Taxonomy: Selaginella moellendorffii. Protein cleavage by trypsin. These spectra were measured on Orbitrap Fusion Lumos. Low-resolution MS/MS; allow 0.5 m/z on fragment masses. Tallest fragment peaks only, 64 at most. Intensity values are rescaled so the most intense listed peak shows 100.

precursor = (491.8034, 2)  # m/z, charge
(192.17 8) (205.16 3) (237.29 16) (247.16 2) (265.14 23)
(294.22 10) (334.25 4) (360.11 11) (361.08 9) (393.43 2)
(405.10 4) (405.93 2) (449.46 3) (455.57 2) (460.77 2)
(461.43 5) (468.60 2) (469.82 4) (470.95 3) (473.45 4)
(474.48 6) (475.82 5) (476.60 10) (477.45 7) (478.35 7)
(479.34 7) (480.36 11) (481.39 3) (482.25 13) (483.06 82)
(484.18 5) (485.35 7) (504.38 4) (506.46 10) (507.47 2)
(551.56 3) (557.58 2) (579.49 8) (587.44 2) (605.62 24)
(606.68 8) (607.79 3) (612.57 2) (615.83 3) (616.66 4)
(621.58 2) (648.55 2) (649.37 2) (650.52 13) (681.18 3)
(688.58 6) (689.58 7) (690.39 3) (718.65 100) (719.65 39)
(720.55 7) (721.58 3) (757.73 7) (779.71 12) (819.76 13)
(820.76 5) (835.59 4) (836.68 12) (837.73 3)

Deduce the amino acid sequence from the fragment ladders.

Precursor neutral mass is 981.592 Da (m/z 491.8034, charge state 2+).

y-ion ladder, read starting at the C-terminus, from H2O plus a proton (19.018):
y2 294.22: +275.20 = a mass that would fit F + K/Q, or K/Q + M(+15.99)
y3 393.43: +99.21 = V
y4 506.46: +113.03 = L/I
y5 605.62: +99.16 = V
y6 718.65: +113.03 = L/I
y7 819.76: +101.11 = T
Mass difference, last y ion to MH+: 162.84 = Y

b ladder (N-terminus first), start = proton (1.007):
b2 265.14: +264.13 = a mass that would fit T + Y
b4 477.45: +212.31 = a mass that would fit D + P, or L/I + V
b6 689.58: +212.13 = a mass that would fit D + P, or L/I + V
b7 836.68: +147.10 = F
From the last b ion to the whole peptide (MH+ - H2O): 127.91 = K/Q

Sequence matched: YTLVLVFK (theoretical mass 981.590 Da). Caveat: nothing in these steps tells L from I or K from Q.

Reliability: 99%
Peak identities:
294.22	y2
393.43	y3
506.46	y4
605.62	y5
718.65	y6
360.11	y6 2+
819.76	y7
265.14	b2
477.45	b4
689.58	b6
836.68	b7
237.29	a2
449.46	a4
483.06	precursor-H2O 2+
507.47	y4 M+1
606.68	y5 M+1
690.39	b6 M+1
719.65	y6 M+1
820.76	y7 M+1
837.73	b7 M+1